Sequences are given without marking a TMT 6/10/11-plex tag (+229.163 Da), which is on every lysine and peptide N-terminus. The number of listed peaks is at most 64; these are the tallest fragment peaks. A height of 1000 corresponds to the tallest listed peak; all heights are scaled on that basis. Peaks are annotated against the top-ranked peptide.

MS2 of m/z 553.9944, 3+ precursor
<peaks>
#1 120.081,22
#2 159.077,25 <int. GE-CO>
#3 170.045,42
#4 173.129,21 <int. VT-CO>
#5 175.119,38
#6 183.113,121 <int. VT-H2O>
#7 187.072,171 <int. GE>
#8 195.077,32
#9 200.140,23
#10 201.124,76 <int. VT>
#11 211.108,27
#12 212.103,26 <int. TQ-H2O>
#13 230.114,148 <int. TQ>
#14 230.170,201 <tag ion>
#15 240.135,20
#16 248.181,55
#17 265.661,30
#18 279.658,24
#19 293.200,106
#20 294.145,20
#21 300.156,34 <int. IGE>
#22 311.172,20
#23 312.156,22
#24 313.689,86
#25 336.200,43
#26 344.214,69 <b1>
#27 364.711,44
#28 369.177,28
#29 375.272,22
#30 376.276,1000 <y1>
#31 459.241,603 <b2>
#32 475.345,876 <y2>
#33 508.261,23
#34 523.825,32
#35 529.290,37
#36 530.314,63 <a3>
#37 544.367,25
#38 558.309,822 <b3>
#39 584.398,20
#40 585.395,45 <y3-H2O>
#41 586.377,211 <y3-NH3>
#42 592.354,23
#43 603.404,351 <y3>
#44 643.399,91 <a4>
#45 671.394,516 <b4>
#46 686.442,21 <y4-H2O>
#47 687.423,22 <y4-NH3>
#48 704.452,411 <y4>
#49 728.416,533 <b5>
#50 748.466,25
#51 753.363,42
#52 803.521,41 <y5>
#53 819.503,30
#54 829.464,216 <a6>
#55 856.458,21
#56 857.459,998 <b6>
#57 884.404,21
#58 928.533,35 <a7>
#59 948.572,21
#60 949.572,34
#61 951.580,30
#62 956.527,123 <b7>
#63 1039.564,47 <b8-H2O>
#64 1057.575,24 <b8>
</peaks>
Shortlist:
  NDVIGEVTQVK: firm, 99%
PTMs: only the fixed ones | Formula: C67[13C]8H128N16[15N]2O23 | Precursor mass error: +0.3 ppm | Bond coverage: 10 of 10 | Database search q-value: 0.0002 | Stretches of unproven order: none

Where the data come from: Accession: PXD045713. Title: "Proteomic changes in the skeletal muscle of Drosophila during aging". Taxon: Drosophila melanogaster. Experimental condition: run type: fraction series; strain: w1118; material: thorax (skeletal muscle), male; mixed conditions: age 1 week and 8 weeks; fraction: 13. The digestion used trypsin. The mass spectrometer used was Orbitrap Fusion, with HCD as the fragmentation method.